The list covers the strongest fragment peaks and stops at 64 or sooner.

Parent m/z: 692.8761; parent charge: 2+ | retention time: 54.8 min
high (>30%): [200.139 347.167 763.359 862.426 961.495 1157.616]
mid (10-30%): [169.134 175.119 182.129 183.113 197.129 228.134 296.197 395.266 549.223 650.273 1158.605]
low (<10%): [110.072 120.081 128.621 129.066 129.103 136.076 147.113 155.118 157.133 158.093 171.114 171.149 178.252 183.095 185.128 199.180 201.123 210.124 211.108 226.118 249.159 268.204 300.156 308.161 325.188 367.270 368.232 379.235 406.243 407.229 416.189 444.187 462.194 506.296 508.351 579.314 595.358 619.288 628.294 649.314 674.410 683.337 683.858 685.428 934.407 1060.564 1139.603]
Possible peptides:
1. QVPVVVLTSN(deam)GDR (almost certain, 99%)
PTMs: deamidation on N10
Precursor mass error: +1.3 ppm
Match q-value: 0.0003
Labelled peaks: y1-NH3 = 158.093, int. VP-CO = 169.134, y1 = 175.119, int. VP = 197.129, a2 = 200.139, b2-H2O = 210.124, b2-NH3 = 211.108, b2 = 228.134, int. VPV = 296.197, b3-NH3 = 308.161, b3 = 325.188, y3 = 347.167, int. VPVV = 395.266, b4-H2O = 406.243, b4-NH3 = 407.229, y4-H2O = 444.187, y4 = 462.194, b5-NH3 = 506.296, int. PVVVL = 508.351, y5 = 549.223, y11^2 = 579.314, y6 = 650.273, y7 = 763.359, y8 = 862.426, y9 = 961.495, y10 = 1060.564, y11-H2O = 1139.603, y11 = 1157.616

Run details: Source organism: Moorella thermoacetica ATCC 39073. Experimental condition: strain: ATCC 39073. Digested with trypsin. Fragment spectra were generated by HCD and measured on Orbitrap Fusion Lumos.